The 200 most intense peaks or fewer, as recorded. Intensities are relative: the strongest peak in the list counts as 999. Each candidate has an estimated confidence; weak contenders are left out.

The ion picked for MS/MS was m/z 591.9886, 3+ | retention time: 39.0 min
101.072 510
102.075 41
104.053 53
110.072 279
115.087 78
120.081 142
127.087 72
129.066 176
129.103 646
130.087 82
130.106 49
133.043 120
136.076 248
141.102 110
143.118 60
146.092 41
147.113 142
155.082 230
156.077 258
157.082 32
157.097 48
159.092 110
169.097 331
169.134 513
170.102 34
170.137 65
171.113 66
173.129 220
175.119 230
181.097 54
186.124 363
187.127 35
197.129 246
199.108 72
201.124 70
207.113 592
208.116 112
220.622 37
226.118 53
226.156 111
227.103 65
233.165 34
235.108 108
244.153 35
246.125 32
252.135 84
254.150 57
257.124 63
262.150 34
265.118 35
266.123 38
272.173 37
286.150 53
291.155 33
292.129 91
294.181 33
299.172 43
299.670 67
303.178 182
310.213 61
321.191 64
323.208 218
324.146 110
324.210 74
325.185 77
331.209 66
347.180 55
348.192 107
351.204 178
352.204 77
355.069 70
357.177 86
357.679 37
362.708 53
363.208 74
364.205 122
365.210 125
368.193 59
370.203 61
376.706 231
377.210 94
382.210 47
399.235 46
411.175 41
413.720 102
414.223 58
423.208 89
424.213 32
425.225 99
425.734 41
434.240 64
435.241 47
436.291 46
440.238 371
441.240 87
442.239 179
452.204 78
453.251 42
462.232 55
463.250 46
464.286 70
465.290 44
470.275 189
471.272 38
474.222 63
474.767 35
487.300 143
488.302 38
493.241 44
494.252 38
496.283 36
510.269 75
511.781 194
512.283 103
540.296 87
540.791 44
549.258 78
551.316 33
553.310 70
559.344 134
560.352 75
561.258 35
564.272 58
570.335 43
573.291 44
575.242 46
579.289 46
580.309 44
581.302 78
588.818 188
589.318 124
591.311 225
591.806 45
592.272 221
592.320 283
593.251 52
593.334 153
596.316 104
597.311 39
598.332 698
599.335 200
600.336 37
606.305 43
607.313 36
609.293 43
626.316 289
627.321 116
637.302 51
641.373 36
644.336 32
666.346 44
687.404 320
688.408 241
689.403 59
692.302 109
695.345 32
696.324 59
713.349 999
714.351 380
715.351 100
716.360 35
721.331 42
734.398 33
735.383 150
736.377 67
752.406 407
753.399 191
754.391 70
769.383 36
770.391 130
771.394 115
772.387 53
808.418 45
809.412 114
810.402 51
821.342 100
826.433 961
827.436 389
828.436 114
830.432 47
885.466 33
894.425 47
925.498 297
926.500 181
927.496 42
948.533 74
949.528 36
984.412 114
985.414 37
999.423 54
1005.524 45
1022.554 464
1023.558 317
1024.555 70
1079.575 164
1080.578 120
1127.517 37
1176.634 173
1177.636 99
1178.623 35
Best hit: GVK(cam)GAQPGPVLSWHQR
How sure: 65%
Competing matches: something unlisted [35%]
Measured neutral mass: 1772.944 Da
Marked peaks: 175.119 [y1 +R], 303.178 [y2 +Q], 440.238 [y3 +H], 220.622 [y3^2], 626.316 [y4 +W], 713.349 [y5 +S], 357.177 [y5^2], 826.433 [y6 +L], 413.720 [y6^2], 925.498 [y7 +V], 463.250 [y7^2], 1022.554 [y8 +P], 511.781 [y8^2], 1079.575 [y9 +G], 540.296 [y9^2], 1176.634 [y10 +P], 588.818 [y10^2], 157.097 [b2 +GV], 399.235 [b4 +K(cam)G], 470.275 [b5 +A], 598.332 [b6 +Q], 299.670 [b6^2], 348.192 [b7^2 +P], 752.406 [b8 +G], 376.706 [b8^2], 948.533 [b10 +PV], 474.767 [b10^2], 286.150 [y2-NH3], 423.208 [y3-NH3], 609.293 [y4-NH3], 695.345 [y5-H2O], 696.324 [y5-NH3], 808.418 [y6-H2O], 809.412 [y6-NH3], 1005.524 [y8-NH3], 580.309 [y10-NH3^2], 644.336 [y11-NH3^2], 325.185 [b3-NH3], 382.210 [b4-NH3], 453.251 [b5-NH3], 581.302 [b6-NH3], 291.155 [b6-NH3^2], 734.398 [b8-H2O], 735.383 [b8-NH3], 368.193 [b8-NH3^2], 129.103 [a2], 570.335 [a6], 127.087 [internal PG-CO], 129.066 [internal GA], 155.082 [internal PG], 169.134 [internal PV-CO], 173.129 [internal LS-CO], 197.129 [internal PV], 201.124 [internal LS], 226.118 [internal QP], 252.135 [internal PGP], 254.150 [internal GPV], 257.124 [internal GAQ], 266.123 [internal HQ], 310.213 [internal PVL], 324.146 [internal WH], 351.204 [internal PGPV], 411.175 [internal SWH], 442.239 [internal K(cam)GAQ], 452.204 [internal WHQ], 464.286 [internal PGPVL], 551.316 [internal PGPVLS], 101.072 [imm(Q)], 110.072 [imm(H)], 159.092 [imm(W)], 102.075 [imm(Q) M+1], 130.106 [a2 M+1], 170.137 [internal PV-CO M+1], 352.204 [internal PGPV M+1], 357.679 [y5^2 M+1], 377.210 [b8^2 M+1], 414.223 [y6^2 M+1], 424.213 [y3-NH3 M+1], 441.240 [y3 M+1], 465.290 [internal PGPVL M+1], 512.283 [y8^2 M+1], 589.318 [y10^2 M+1], 599.335 [b6 M+1], 600.336 [b6 M+2], 627.321 [y4 M+1], 714.351 [y5 M+1], 715.351 [y5 M+2], 716.360 [y5 M+3], 827.436 [y6 M+1], 828.436 [y6 M+2], 926.500 [y7 M+1], 927.496 [y7 M+2], 1023.558 [y8 M+1], 1024.555 [y8 M+2], 1080.578 [y9 M+1], 1177.636 [y10 M+1]

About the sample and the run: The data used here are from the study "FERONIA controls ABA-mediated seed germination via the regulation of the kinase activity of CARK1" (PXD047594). The origin of the sample is Arabidopsis thaliana. Experimental condition: material: immunoprecipitated protein; extract: immunoprecipitation, tryptic digest. The peptides result from digestion with trypsin. Spectra were acquired by HCD fragmentation; the instrument was Q Exactive HF.